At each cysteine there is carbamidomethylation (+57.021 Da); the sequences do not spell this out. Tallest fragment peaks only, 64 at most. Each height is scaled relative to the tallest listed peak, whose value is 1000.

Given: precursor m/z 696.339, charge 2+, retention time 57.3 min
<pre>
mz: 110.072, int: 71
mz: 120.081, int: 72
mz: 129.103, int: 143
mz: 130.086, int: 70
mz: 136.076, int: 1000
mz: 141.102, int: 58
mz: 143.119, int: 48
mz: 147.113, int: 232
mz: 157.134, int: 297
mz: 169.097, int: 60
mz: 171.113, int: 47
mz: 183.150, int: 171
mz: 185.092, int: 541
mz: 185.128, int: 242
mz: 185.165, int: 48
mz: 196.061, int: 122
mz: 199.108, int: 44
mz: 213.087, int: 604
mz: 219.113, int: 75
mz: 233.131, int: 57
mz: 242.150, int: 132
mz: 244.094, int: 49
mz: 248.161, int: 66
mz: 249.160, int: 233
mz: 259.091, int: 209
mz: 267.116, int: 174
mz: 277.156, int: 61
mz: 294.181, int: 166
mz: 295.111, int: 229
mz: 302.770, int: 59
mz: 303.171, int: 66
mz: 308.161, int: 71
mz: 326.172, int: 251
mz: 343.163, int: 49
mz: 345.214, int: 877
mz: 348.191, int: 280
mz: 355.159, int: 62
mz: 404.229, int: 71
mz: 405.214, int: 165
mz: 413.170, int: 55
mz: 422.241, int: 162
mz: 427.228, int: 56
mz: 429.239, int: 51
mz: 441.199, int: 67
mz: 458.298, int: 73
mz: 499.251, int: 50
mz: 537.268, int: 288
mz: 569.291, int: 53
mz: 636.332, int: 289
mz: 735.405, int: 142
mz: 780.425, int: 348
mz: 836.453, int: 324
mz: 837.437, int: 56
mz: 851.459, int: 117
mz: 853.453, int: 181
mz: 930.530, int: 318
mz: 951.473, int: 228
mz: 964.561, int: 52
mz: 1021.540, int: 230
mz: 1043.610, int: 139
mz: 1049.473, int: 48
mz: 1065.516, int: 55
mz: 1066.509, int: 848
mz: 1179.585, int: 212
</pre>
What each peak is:
y1	147.113
y2	294.181
y3	422.241
y4	537.268
y5	636.332
y6	735.405
y7	836.453
y8	951.473
y9	1066.509
y10	1179.585
b2	213.087
b3	326.172
b4	441.199
y1-18	129.103
y1-17	130.086
y2-17	277.156
y3-18	404.229
y3-17	405.214
y9-17	1049.473
b3-18	308.161
a2	185.092
int DQ	244.094
int VDQ	343.163
imm F	120.081
Best candidate: DPLN(+0.98)DTVVDQFK
Match confidence: confident, 99%
Alternative assignments: none in contention
Monoisotopic mass: 1390.6616 Da | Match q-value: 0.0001 | Neutral mass: 1390.663 Da | Residues the ladder does not order: D1-P2

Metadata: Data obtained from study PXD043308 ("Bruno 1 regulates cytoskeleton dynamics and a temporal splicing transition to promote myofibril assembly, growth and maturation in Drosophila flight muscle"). The sample is from Drosophila melanogaster. Cleavage enzyme: trypsin. MS/MS on Q Exactive HF, fragmentation by HCD.